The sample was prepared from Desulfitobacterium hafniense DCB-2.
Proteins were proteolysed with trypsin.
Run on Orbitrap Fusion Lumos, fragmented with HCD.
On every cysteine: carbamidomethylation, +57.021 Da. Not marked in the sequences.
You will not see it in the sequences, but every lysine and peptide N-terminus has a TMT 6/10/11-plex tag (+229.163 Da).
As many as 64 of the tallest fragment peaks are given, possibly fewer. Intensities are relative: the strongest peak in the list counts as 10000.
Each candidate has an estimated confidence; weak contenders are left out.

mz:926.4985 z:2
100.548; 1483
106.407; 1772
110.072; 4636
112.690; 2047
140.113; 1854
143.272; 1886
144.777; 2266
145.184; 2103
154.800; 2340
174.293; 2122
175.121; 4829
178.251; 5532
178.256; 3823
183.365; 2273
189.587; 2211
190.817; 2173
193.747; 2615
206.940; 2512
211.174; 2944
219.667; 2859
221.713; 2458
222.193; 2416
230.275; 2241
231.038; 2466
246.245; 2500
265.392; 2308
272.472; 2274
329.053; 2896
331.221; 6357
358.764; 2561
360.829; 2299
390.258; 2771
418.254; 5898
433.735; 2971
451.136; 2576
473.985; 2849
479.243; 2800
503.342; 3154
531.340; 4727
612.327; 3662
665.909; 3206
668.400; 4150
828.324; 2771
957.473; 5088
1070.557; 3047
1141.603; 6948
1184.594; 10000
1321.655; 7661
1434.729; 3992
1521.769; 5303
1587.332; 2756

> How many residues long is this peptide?
14 residues.

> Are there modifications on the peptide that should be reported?
No, none.

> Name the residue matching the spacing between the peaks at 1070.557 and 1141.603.
It works out to 71.046, which fits alanine (A) (residue mass 71.037).

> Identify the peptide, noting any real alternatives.
  TSLHCEIAVTAQHR, 0.99

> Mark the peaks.
  110.072 imm(H)
  175.121 y1+
  331.221 b1+
  390.258 a2+
  418.254 b2+
  503.342 a3+
  531.340 b3+
  612.327 y5+
  668.400 b4+
  957.473 b6+
  1070.557 b7+
  1141.603 b8+
  1184.594 y10+
  1321.655 y11+
  1434.729 y12+
  1521.769 y13+

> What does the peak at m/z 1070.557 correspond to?
The ion b7+ gives the peak at m/z 1070.557; it corresponds to the first 7 residues (TSLHCEI), charge 1+.

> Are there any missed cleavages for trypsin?
Missed sites: 0.

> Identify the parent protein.
UDP-N-acetylglucosamine 2-epimerase (non-hydrolyzing) (Dhaf_4822, B8FZ65), residues 29 to 42.

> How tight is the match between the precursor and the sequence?
Using the theoretical m/z of 926.4885, one obtains an error of +10.8 ppm.